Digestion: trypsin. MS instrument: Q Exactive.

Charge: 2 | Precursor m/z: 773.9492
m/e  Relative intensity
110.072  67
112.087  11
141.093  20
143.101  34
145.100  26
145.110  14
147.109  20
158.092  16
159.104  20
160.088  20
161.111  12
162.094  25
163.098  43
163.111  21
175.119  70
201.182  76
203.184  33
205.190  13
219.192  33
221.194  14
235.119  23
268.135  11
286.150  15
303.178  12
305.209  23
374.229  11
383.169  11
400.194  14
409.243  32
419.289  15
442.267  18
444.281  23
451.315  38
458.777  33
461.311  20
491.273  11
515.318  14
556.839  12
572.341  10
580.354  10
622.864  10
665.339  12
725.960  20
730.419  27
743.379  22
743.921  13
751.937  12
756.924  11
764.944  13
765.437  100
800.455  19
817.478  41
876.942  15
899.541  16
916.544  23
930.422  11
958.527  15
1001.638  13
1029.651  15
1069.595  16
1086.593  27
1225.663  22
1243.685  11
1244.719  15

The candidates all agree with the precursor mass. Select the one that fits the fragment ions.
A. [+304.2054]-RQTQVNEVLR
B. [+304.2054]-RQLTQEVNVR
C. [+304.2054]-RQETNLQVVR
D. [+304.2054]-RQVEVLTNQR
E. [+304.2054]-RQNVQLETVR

D
b and y ions matched to peaks: 4 for A, 4 for B, 4 for C, 12 for D and 4 for E.

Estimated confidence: almost certain, 99%
Assigned peaks: Imm-R-NH3 = 112.09, y1-NH3 = 158.09, y1 = 175.12, y2-NH3 = 286.15, y2 = 303.18, whole tag = 305.21, y3-NH3 = 400.19, b5++ = 458.78, b1 = 461.31, b6++ = 515.32, b7-H2O++ = 556.84, b2-NH3 = 572.34, b8++ = 622.86, y6 = 730.42, precursor-H2O++ = 764.94, precursor-NH3++ = 765.44, b4-NH3 = 800.46, b4 = 817.48, b5 = 916.54, y8 = 958.53, y9 = 1086.59, b8 = 1244.72